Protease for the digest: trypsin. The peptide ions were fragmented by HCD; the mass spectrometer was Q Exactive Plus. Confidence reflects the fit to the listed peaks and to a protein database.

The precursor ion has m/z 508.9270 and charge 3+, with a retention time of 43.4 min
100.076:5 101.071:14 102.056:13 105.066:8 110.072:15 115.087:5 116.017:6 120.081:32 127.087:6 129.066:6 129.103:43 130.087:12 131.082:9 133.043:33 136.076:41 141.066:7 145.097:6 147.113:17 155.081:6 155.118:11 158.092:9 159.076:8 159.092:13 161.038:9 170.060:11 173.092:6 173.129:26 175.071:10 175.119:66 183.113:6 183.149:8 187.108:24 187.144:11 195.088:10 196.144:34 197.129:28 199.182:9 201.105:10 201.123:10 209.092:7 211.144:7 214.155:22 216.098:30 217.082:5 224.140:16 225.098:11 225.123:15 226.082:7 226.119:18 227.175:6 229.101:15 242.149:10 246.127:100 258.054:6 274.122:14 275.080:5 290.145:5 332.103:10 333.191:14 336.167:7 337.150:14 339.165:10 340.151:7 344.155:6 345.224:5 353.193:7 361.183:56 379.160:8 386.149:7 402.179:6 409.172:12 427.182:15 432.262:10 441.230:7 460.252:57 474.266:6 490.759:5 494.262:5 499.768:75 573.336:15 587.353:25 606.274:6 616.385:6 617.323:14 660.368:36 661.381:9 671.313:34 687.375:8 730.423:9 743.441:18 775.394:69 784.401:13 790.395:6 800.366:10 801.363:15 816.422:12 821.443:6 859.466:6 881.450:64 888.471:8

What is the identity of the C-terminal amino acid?
Arginine [R].

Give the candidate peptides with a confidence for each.
C[Carbamidomethyl]IQNKPLYFADR (almost certain, 99%)

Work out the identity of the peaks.
101.071,imm Q
120.081,imm F
133.043,a1
136.076,imm Y
158.092,y1-NH3
175.119,y1
246.127,a2
274.122,b2
290.145,y2
344.155,y3-NH3
361.183,y3
402.179,b3
441.230,y7++
617.323,y10-H2O++
671.313,y5
784.401,y6
881.450,y7

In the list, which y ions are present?
y1, y2, y3, y5, y6 and y7.